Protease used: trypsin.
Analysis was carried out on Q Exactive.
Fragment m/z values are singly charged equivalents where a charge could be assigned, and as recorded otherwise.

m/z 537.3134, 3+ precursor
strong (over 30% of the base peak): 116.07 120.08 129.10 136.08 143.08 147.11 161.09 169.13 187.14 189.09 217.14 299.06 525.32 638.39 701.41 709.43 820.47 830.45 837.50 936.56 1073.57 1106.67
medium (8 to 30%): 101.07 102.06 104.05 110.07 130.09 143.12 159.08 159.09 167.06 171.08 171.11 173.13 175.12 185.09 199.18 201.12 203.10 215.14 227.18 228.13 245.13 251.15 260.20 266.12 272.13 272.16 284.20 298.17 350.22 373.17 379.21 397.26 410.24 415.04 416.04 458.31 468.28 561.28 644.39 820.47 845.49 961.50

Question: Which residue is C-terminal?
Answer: Lysine, written K.

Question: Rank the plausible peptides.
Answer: {"STTTIGLVQALGAHLK": "99%"}

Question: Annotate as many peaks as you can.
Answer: immonium Q 101.07, immonium H 110.07, y1-H2O 129.10, y1-NH3 130.09, y1 147.11, a2 161.09, b2-H2O 171.08, b2 189.09, y2 260.20, internal GAH 266.12, b3-H2O 272.13, internal TIG 272.16, internal IGL 284.20, b4-H2O 373.17, internal LGAH 379.21, y3 397.26, y5 525.32, b6 561.28, y6 638.39, y7 709.43, y8-NH3 820.47, y8 837.50, y9 936.56, y11 1106.67

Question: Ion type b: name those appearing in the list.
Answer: b2 and b6.

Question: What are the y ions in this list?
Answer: y1, y2, y3, y5, y6, y7, y8, y9 and y11.